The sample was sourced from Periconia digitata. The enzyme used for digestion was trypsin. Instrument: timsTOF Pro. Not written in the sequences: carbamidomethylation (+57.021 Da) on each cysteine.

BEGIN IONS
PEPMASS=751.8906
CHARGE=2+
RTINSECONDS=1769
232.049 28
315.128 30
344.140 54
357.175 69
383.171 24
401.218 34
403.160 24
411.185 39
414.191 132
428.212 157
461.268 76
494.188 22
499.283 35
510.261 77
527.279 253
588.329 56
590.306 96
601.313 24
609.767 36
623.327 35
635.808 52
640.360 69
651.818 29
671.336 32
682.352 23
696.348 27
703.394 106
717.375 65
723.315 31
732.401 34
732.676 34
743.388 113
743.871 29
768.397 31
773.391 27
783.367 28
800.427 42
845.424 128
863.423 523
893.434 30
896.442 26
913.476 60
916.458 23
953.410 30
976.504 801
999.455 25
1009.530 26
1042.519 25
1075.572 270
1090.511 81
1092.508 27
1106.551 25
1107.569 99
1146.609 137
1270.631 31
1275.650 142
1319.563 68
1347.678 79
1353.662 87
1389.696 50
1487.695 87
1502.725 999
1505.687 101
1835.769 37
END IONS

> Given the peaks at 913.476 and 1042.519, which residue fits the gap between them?
That is a gap of 129.043, so it matches glutamate (E) (residue mass 129.043).

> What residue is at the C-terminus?
Lysine (K)

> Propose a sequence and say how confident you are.
1. INEAVICLETGVGK (99%)

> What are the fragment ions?
int NEA (315.128), b3 (357.175), int CLE (403.160), b4-NH3 (411.185), b4 (428.212), y5 (461.268), a5 (499.283), b5 (527.279), y6 (590.306), b6 (640.360), y7 (703.394), precursor-NH3++ (743.388), b7-NH3 (783.367), y8 (863.423), b8-NH3 (896.442), b8 (913.476), y9 (976.504), b9 (1042.519), y10 (1075.572), y11 (1146.609), y12 (1275.650), y13 (1389.696)